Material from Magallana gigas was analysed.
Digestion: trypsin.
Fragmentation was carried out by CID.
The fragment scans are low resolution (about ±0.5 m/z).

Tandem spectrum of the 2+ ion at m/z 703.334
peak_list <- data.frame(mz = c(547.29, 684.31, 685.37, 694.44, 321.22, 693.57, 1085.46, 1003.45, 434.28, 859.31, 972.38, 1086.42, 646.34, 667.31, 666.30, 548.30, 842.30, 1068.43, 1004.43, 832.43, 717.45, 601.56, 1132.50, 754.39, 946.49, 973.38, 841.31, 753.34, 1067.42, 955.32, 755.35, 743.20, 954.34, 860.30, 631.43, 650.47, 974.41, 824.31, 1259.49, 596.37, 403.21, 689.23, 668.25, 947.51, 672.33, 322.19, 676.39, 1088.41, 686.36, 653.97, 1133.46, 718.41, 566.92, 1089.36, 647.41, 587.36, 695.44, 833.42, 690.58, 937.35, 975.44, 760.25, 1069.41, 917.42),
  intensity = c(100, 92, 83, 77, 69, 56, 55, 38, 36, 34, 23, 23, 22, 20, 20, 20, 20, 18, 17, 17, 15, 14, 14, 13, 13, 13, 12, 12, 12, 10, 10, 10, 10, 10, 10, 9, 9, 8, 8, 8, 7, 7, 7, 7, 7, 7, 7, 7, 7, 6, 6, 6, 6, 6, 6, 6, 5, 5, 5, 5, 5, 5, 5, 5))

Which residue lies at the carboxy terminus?
K, lysine.

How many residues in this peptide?
The peptide is 13 residues long.

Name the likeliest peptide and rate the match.
* SGEEGNDAVLIC[Propionamide]K, 90%

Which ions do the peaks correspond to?
547.29 -> y4, 694.44 -> p-H2O^2, 321.22 -> y2, 1085.46 -> b11, 1003.45 -> y9, 434.28 -> y3, 859.31 -> b9, 972.38 -> b10, 1086.42 -> b11 13C, 646.34 -> y5, 548.30 -> y4 13C, 842.30 -> b9-NH3, 1068.43 -> b11-NH3, 1004.43 -> y9 13C, 832.43 -> y7, 717.45 -> y6, 1132.50 -> y10, 946.49 -> y8, 973.38 -> b10 13C, 841.31 -> b9-H2O, 1067.42 -> b11-H2O, 955.32 -> b10-NH3, 743.20 -> b8-NH3, 954.34 -> b10-H2O, 860.30 -> b9 13C, 631.43 -> y11^2, 1259.49 -> b12, 403.21 -> b4, 689.23 -> b7, 947.51 -> y8 13C, 1133.46 -> y10 13C, 718.41 -> y6 13C, 566.92 -> y10^2, 647.41 -> y5 13C, 833.42 -> y7 13C, 760.25 -> b8, 1069.41 -> b11-NH3 13C

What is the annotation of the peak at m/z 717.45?
The peak at m/z 717.45 is y6: the last 6 residues (AVLICK), charge 1+.

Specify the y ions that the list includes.
y2, y3, y4, y5, y6, y7, y8, y9, y10 and y11.

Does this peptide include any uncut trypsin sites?
It has none.